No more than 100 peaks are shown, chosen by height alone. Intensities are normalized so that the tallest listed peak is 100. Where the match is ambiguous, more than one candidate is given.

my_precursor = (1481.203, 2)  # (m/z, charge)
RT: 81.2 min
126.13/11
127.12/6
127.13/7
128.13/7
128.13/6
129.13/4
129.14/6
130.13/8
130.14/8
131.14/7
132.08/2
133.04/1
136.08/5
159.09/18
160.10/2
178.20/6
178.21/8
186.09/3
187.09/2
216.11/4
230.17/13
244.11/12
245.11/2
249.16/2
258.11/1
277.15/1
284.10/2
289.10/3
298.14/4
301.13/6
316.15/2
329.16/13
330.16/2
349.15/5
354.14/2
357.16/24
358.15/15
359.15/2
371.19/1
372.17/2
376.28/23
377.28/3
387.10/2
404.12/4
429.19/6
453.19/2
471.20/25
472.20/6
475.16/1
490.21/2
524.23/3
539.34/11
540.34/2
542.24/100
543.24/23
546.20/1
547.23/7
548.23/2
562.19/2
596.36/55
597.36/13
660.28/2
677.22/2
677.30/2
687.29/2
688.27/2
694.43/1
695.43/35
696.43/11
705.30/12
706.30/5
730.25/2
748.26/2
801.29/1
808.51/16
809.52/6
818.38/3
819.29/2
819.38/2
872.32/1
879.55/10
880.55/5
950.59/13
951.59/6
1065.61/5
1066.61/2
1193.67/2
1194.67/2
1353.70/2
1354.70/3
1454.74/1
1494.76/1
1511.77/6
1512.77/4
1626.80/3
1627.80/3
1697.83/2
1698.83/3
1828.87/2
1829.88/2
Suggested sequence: [Acetyl]-AGWNAYIDSLMADGTC[Carbamidomethyl]QDAAIVGYK[TMT6plex] 99%
Modifications: acetylation on the N-terminus, carbamidomethylation on C16 and a TMT 6/10/11-plex tag on K25
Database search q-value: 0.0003
Taxon: Mus musculus
Neutral mass: 2960.391 Da
Marked peaks: reporter ion 126.13, reporter ion 127.12, reporter ion 127.13, reporter ion 128.13, reporter ion 128.13, reporter ion 129.13, reporter ion 129.14, reporter ion 130.13, reporter ion 130.14, reporter ion 131.14, Imm-C(cam) 133.04, Imm-Y 136.08, Imm-W 159.09, Imm-W iso1 160.10, internal-NA 186.09, internal-GW-CO 216.11, intact tag 230.17, internal-GW 244.11, internal-GW iso1 245.11, internal-YI-CO 249.16, internal-DAA 258.11, internal-YI 277.15, internal-C[Carbamidomethyl]Q 289.10, internal-IDS-H2O 298.14, internal-WN 301.13, internal-IDS 316.15, a3 329.16, a3 iso1 330.16, internal-NAY 349.15, b3 357.16, internal-GWN 358.15, internal-GWN iso1 359.15, internal-DAAI 371.19, internal-WNA 372.17, y1 376.28, y1 iso1 377.28, internal-C[Carbamidomethyl]QD 404.12, internal-GWNA 429.19, b4-H2O 453.19, b4 471.20, b4 iso1 472.20, internal-C[Carbamidomethyl]QDA 475.16, b5-H2O 524.23, y2 539.34, y2 iso1 540.34, b5 542.24, b5 iso1 543.24, y3 596.36, y3 iso1 597.36, a6 677.30, b6-H2O 687.29, b6-NH3 688.27, y4 695.43, y4 iso1 696.43, b6 705.30, b6 iso1 706.30, y5 808.51, y5 iso1 809.52, b7 818.38, b7 iso1 819.38, y6 879.55, y6 iso1 880.55, y7 950.59, y7 iso1 951.59, y8 1065.61, y8 iso1 1066.61, y9 1193.67, y9 iso1 1194.67, y10 1353.70, y10 iso1 1354.70, y11 1454.74, y12-NH3 1494.76, y12 1511.77, y12 iso1 1512.77, y13 1626.80, y13 iso1 1627.80, y14 1697.83, y14 iso1 1698.83, y15 1828.87, y15 iso1 1829.88

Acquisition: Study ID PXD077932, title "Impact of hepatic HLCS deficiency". The sample was taken from Mus musculus. The sample: run type: fraction series; material: liver; genotype: Hlcs floxed; time: 24 h fasted; tmt mix: eGFP-injected control and iCre-injected Hlcs liver knockout; fraction: 3. The digesting enzyme was trypsin. Fragmentation was carried out by HCD, with Orbitrap Fusion Lumos as the instrument.